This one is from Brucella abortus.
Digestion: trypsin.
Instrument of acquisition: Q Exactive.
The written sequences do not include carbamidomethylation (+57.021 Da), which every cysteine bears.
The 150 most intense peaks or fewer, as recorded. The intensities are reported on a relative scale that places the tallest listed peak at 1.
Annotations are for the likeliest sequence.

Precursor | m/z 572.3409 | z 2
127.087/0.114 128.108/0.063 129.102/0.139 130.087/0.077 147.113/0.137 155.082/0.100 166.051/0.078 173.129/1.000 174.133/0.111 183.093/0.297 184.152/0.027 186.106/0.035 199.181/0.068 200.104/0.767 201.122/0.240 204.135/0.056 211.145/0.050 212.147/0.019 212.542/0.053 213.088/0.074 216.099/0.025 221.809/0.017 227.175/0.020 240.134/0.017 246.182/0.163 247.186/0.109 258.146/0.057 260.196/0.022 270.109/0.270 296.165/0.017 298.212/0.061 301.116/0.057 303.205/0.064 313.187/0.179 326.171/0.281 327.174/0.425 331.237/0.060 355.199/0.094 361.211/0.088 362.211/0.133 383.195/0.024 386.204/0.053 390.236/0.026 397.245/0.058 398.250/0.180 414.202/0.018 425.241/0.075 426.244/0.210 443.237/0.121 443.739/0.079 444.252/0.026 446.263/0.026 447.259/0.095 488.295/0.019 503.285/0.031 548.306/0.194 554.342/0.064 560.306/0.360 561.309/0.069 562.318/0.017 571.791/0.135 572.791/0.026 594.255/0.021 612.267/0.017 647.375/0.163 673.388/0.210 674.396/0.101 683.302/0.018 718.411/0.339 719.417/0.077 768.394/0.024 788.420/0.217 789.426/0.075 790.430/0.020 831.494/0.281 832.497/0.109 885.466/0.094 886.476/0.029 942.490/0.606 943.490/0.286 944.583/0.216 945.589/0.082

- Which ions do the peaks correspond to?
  {"147.113": "y1", "204.135": "y2", "303.205": "y3", "390.236": "y4", "447.259": "y5", "548.306": "y6", "647.375": "y7", "718.411": "y8", "831.494": "y9", "944.583": "y10", "200.104": "b2", "313.187": "b3", "129.102": "y1-H2O", "130.087": "y1-NH3", "296.165": "b3-NH3", "240.134": "int(VTG-H2O)", "258.146": "int(VTG)", "298.212": "int(IIA)", "719.417": "y8 M+1", "832.497": "y9 M+1", "945.589": "y10 M+1"}

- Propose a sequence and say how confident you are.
  AQIIAVTGSVGK (0.99)

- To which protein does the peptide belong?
  UDP-N-acetylmuramoyl-tripeptide--D-alanyl-D-alanine ligase (murF, Q57C74), residues 113 to 124.

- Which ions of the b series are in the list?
  b2 and b3.